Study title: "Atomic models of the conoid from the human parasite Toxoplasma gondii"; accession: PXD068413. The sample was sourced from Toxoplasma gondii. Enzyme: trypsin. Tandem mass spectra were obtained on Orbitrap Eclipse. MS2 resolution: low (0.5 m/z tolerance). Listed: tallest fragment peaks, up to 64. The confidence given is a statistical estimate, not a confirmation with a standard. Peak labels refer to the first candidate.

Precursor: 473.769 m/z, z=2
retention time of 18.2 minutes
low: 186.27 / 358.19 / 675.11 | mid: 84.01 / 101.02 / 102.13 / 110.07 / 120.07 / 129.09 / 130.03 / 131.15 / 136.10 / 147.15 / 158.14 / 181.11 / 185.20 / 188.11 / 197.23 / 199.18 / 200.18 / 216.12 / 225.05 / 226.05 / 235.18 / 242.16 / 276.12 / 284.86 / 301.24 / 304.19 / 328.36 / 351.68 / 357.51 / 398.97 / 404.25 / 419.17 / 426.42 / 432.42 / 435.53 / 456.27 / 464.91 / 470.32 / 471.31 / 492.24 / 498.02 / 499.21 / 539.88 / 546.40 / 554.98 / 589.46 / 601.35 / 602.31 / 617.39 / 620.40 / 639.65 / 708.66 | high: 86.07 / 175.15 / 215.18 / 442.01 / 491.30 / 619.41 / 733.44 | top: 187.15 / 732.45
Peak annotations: 175.15 -> y1 +R, 404.25 -> y4 +SAA, 491.30 -> y5 +S, 619.41 -> y6 +Q, 732.45 -> y7 +L, 215.18 -> b2 +TL, 328.36 -> b3 +L, 456.27 -> b4 +Q, 158.14 -> y1-NH3, 601.35 -> y6-H2O, 602.31 -> y6-NH3, 197.23 -> b2-H2O, 187.15 -> a2, 464.91 -> prec-H2O²⁺, 86.07 -> imm(L/I), 492.24 -> y5 isotope, 620.40 -> y6 isotope, 733.44 -> y7 isotope
Shortlist:
#1 TLLQSSAAR, 0.99
Modifications: none; Elemental formula: C39H71N13O14; Theoretical neutral mass: 945.5243 Da; Intensity explained: 57%; Cleavages seen: 5 of 8; Protein: Uncharacterized protein (TGME49_314265, S8G2Q6); Species: Toxoplasma gondii; Precursor neutral mass: 945.523 Da; Order not fixed by the main ion series: T1-L2, S6-A8